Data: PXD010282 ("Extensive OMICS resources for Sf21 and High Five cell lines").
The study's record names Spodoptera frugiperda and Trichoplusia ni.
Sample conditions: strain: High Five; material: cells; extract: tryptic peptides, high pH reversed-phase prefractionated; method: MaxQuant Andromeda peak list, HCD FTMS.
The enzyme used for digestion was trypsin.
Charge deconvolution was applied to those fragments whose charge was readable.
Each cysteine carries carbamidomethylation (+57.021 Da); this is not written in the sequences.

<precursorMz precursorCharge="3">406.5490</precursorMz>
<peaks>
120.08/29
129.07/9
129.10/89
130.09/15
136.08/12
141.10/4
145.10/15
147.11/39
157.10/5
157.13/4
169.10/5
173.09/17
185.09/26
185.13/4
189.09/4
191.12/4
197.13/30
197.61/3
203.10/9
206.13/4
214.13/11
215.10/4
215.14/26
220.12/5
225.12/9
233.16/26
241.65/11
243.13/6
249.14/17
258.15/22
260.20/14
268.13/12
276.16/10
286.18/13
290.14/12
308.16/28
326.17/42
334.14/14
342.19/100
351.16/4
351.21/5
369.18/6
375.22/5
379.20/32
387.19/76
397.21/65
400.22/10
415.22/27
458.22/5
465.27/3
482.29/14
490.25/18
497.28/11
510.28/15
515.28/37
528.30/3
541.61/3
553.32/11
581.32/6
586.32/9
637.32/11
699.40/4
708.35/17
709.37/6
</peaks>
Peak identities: 120.08 -> F immonium; 129.10 -> y1-H2O; 130.09 -> y1-NH3; 147.11 -> y1; 214.13 -> b2; 220.12 -> b4 2+; 258.15 -> y2-H2O; 276.16 -> y2; 334.14 -> AFD internal; 342.19 -> b3; 375.22 -> y3; 482.29 -> a5; 490.25 -> y4; 510.28 -> b5; 553.32 -> a6; 581.32 -> b6; 637.32 -> y5; 708.35 -> y6
Top hit: GRQPAAFDVEK (0.99)
Chemical formula: C53H84N16O17
Calculated monoisotopic mass: 1216.6200 Da
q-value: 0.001
Precursor neutral mass: 1216.625 Da
Residues the ladder does not order: G1-R2